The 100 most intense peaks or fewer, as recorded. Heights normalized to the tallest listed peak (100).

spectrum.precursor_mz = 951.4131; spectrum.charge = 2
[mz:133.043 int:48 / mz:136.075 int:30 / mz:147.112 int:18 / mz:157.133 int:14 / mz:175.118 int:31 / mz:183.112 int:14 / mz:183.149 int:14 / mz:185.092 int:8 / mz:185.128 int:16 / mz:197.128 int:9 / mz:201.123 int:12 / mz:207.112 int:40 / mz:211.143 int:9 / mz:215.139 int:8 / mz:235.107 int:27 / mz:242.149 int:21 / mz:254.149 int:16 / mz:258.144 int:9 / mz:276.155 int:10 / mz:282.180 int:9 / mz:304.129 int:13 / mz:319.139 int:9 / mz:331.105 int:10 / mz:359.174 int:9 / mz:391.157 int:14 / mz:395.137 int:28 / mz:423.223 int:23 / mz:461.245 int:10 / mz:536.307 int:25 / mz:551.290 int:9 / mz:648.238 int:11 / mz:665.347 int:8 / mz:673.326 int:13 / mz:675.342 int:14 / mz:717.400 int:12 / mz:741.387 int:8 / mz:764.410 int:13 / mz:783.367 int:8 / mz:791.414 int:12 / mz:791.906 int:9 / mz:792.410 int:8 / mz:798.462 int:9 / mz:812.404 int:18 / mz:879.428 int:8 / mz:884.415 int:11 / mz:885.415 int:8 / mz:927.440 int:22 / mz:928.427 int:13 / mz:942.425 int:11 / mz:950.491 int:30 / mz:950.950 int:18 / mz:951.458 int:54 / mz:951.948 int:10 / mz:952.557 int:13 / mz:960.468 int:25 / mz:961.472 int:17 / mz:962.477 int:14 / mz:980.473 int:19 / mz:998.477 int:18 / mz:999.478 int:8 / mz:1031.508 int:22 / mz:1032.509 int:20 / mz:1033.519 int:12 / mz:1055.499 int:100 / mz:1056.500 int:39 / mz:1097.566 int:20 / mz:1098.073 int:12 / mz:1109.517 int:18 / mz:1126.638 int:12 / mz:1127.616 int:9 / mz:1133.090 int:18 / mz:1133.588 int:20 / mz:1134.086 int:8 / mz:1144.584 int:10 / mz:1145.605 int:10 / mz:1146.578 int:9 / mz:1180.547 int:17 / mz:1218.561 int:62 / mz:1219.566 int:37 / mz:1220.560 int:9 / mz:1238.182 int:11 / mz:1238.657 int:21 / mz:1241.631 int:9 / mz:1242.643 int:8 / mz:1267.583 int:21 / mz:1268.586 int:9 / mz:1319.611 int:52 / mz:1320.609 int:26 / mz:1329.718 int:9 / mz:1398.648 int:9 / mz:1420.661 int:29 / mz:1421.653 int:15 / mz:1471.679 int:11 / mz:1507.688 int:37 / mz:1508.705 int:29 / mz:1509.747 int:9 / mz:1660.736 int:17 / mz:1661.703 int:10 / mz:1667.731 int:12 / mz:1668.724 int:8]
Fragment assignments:
  147.11 y1
  276.16 y2
  423.22 y3
  536.31 y4
  665.35 y5
  927.44 y7
  998.48 y8
  1055.50 y9
  1218.56 y10
  1319.61 y11
  1420.66 y12
  1507.69 y13
  1667.73 y14
  235.11 b2
  395.14 b3
  258.14 y2-H2O
  980.47 y8-H2O
  207.11 a2
  391.16 internal GADF
  133.04 imm(C(cam))
  136.08 imm(Y)
  999.48 y8 isotope
  1056.50 y9 isotope
  1219.57 y10 isotope
  1220.56 y10 2nd isotope
  1320.61 y11 isotope
  1421.65 y12 isotope
  1668.72 y14 isotope
Suggested sequence: SFC(cam)STTYGADFELFEK - 99%
Molecular formula: C86H120N18O29S
Calculated monoisotopic mass: 1900.8189 Da
Error: -3.8 ppm
Precursor neutral mass: 1900.812 Da

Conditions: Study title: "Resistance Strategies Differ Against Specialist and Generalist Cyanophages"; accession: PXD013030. Sample details: organism: Synechococcus; treatment: cyanophage infection. The protease here was trypsin. Measured on Q Exactive (HCD).